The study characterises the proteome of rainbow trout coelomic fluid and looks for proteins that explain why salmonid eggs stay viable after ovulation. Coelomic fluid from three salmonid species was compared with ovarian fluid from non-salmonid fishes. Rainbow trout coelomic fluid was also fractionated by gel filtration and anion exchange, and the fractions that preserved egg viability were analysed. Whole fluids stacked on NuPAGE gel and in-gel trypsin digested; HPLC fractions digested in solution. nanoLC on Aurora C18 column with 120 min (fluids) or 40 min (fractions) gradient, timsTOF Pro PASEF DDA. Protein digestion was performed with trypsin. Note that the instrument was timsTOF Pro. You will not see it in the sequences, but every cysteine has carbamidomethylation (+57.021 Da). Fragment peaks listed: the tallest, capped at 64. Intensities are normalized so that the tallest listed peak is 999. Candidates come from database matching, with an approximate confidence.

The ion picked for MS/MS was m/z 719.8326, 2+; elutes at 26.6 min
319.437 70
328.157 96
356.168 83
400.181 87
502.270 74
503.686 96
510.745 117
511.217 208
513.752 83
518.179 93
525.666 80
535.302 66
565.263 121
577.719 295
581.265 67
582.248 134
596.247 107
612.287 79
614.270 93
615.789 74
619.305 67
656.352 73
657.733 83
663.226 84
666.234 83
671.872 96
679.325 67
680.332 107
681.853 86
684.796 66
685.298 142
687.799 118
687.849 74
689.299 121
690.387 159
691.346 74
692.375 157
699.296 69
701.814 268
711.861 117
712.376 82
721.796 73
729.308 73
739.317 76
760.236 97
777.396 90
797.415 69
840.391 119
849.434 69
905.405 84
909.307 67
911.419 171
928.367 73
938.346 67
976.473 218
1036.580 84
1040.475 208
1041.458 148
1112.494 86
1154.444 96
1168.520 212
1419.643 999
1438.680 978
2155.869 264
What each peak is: {"y5": 565.263, "y7 +FQ": 840.391, "y8 +A": 911.419, "y9 +E": 1040.475, "y11 +GA": 1168.520, "b4": 328.157, "y9-64": 976.473, "b6-17": 511.217, "b7-18": 581.265, "b7-17": 582.248, "b8-17": 729.308}
Putative peptide: QAAGAEAFQAAM(+15.99)EK, 90%
Error: -3.6 ppm
Precursor neutral mass: 1437.651 Da
Order not shown by the fragments: Q1-A3, F8-Q9, A10-K14